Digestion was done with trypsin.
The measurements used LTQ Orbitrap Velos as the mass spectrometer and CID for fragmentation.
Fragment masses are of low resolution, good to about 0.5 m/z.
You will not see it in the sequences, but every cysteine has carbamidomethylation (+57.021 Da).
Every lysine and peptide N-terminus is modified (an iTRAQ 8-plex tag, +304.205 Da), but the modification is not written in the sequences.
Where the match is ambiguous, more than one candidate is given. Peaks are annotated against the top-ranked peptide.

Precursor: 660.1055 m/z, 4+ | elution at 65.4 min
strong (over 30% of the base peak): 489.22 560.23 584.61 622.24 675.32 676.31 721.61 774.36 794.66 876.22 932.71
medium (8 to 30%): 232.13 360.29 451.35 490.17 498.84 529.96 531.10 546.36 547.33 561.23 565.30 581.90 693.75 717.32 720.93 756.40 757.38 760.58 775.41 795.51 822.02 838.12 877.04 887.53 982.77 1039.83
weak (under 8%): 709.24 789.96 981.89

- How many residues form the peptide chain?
  The peptide is 20 residues long.

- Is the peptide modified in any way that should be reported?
  Nope.

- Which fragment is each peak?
  232.13,y2
360.29,y3
489.22,y4
560.23,y5
675.32,y6
774.36,y7
887.53,y8
546.36,b2
498.84,b6 2+
547.33,b7 2+
720.93,b10 2+
794.66,b11 2+
876.22,b12 2+
932.71,b13 2+
981.89,b14 2+
1039.83,b15 2+
756.40,y7-H2O
490.17,y4 iso1
561.23,y5 iso1
676.31,y6 iso1
775.41,y7 iso1

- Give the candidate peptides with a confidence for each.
  #1 QLHELAPSIFFYLVDAEQGR, 0.99

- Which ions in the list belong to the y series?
  y2, y3, y4, y5, y6, y7 and y8.